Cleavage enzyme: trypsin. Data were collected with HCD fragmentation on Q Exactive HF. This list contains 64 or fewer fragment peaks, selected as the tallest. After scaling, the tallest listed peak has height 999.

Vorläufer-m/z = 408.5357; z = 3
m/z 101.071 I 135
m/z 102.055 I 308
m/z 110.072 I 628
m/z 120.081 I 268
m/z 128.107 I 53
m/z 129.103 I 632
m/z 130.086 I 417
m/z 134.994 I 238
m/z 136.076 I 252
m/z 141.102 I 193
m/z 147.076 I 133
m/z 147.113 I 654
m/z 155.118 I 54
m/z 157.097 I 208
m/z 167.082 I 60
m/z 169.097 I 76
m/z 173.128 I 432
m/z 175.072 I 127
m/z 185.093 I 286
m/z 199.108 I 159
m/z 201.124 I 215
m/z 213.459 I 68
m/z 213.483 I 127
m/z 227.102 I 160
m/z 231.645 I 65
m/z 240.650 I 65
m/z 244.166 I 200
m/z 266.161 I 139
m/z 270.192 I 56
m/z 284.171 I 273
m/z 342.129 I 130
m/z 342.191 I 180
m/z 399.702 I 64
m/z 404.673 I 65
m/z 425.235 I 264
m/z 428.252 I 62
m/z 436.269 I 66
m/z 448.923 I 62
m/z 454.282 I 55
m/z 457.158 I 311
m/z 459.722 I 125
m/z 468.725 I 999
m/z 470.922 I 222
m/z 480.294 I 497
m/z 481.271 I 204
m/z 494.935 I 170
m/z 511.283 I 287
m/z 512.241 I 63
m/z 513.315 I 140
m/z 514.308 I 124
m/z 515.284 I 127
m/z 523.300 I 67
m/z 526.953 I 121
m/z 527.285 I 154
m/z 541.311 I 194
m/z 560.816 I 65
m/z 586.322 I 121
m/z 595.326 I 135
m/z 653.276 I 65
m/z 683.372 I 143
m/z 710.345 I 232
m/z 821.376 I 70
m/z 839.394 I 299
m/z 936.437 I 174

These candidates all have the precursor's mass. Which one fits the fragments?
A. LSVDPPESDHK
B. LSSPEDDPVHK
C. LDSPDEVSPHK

The answer is B.

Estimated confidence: 0.99
Peaks accounted for: 102.055 imm. E; 110.072 imm. H; 129.103 y1-18; 130.086 y1-17; 147.076 int SS-28; 147.113 y1; 157.097 int SP-28; 167.082 int SP-18; 173.128 a2; 175.072 int SS; 185.093 int SP; 199.108 int PE-28; 201.124 b2; 227.102 int PE; 240.650 y4^2; 266.161 y2-18; 284.171 y2; 342.129 int PED; 457.158 int PEDD; 459.722 y8-18^2; 468.725 y8^2; 480.294 y4; 512.241 y9^2; 595.326 y5; 653.276 int PEDDPV; 710.345 y6; 821.376 y7-18; 839.394 y7; 936.437 y8
Looks chimeric with: RLPSSPASPSPK, 3+, precursor 408.56. Ions: 244.166 y2; 270.192 b2; 428.252 y4; 515.284 y5; 541.311 b5; 586.322 y6; 683.372 y7